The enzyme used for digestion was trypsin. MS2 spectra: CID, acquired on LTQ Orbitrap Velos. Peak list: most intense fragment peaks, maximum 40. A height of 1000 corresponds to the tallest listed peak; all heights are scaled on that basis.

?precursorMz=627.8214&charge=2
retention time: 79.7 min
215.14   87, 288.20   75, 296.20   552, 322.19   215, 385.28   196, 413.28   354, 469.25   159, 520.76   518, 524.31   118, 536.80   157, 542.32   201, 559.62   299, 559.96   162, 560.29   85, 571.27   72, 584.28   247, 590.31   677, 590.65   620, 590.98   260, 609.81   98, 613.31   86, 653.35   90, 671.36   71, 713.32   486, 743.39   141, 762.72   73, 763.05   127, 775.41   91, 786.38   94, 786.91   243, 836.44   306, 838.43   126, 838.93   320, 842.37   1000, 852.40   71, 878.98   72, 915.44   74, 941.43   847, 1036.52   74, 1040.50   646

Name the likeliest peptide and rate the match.
LTVVEEDFFR
How sure: 0.99
Lower-ranked matches: nothing close

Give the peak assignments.
y2 322.19
y3 469.25
y4 584.28
y5 713.32
y6 842.37
y7 941.43
y8 1040.50
y8++ 520.76
y9++ 571.27
b2 215.14
b4 413.28
b5 542.32
b6 671.36
b7 786.38
b3-H2O 296.20
b5-H2O 524.31
b6-H2O 653.35
b8-H2O 915.44
a4 385.28

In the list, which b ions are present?
b2, b4, b5, b6 and b7.

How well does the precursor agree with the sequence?
The calculated value is m/z 627.8219, and the resulting error is -0.8 ppm.